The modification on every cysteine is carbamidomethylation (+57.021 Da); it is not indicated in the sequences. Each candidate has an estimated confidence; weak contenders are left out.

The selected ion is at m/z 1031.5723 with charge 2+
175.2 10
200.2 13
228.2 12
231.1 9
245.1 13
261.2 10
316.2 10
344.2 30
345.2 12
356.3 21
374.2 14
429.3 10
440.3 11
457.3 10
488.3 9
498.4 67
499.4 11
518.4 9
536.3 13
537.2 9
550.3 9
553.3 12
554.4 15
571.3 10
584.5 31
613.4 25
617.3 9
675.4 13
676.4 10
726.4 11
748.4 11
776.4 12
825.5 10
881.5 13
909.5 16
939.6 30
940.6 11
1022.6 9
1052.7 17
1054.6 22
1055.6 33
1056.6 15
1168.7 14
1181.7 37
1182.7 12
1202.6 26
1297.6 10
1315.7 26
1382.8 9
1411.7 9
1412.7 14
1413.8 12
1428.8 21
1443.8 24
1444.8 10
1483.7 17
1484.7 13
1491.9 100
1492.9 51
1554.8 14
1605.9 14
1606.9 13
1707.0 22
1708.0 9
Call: NLQTNPNVEINVIDPLLR (prob. 99%)
Chemical formula: C90H152N26O29
Mass error: +4.0 ppm
Matched intensity: 52%
Bonds covered: 12 of 17
Source protein: Pyridoxamine 5'-phosphate oxidase-related FMN-binding (Nmar_0576, A9A259)
Protein positions: 58-75
Order not shown by the fragments: N1-L2, P6-V8, P15-L17
Interpreted peaks:
y_1: 175.2
y_4: 498.4
y_5: 613.4
y_6: 726.4
y_7: 825.5
y_8: 939.6
y_9: 1052.7
y_10: 1181.7
y_13: 1491.9
y_14: 1605.9
y_15: 1707.0
b_2: 228.2
b_3: 356.3
b_4: 457.3
b_5: 571.3
b_8: 881.5
b_4-17: 440.3
b_5-18: 553.3
b_5-17: 554.4
a_2: 200.2
a_4: 429.3
p-18^2+: 1022.6
y_4 iso1: 499.4
y_8 iso1: 940.6
y_10 iso1: 1182.7
y_13 iso1: 1492.9
y_14 iso1: 1606.9
y_15 iso1: 1708.0

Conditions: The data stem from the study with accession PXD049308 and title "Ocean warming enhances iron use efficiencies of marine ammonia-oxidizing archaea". Sampled organism(s): Nitrosopumilus maritimus SCM1. Proteins were digested with trypsin. Data were collected on Orbitrap Fusion. Fragments were measured at unit resolution, so match them within 0.5 m/z.